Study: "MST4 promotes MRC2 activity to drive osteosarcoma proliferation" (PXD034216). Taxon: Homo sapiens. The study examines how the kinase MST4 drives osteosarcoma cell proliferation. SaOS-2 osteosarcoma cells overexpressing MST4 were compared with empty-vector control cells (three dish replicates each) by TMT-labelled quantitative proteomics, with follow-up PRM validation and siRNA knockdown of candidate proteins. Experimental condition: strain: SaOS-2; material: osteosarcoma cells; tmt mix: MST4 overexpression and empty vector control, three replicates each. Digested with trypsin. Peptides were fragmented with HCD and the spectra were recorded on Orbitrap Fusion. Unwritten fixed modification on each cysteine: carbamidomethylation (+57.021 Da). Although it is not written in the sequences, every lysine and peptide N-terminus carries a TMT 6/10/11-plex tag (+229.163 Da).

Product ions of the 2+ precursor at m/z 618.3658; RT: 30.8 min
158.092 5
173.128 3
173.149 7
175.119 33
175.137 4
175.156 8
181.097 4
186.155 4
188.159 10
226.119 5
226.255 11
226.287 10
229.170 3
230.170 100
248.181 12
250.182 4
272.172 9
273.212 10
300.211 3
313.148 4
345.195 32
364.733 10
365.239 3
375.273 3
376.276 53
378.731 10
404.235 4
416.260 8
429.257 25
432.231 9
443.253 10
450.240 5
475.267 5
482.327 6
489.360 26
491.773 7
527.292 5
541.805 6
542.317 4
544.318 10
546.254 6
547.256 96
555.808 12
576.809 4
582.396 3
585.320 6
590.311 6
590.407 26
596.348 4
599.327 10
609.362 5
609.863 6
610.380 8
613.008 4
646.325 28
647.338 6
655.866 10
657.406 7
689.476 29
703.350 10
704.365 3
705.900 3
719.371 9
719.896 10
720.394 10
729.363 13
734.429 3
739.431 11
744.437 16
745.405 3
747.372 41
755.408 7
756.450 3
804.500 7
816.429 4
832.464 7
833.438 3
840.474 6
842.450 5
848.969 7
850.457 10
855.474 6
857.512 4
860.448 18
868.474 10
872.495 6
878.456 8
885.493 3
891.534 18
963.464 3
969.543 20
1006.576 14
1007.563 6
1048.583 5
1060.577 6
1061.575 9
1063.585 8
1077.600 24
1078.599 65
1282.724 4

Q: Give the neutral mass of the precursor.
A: Computed: 1234.717 Da. Method: (m/z − 1.00728) × 2.

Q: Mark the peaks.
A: y1 +K 376.276; y2 +L 489.360; y3 +T 590.407; y4 +V 689.476; y5 +D 804.500; y6 +S 891.534; b1 +D 345.195; b2 +S 432.231; b3 +D 547.256; b4 +V 646.325; b5 +T 747.372; b6 +L 860.448; b5-H2O 729.363; b6-H2O 842.450; a2 404.235; a6 832.464; prec-H2O++ 609.362; tag ion 230.170; prec-H2O++ isotope 609.863

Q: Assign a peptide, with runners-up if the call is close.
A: DSDVTLK (99%)

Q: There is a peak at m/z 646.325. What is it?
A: Assignment for m/z 646.325: b4, i.e. the first 4 residues (DSDV), charge 1+.

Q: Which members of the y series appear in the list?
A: y1, y2, y3, y4, y5 and y6.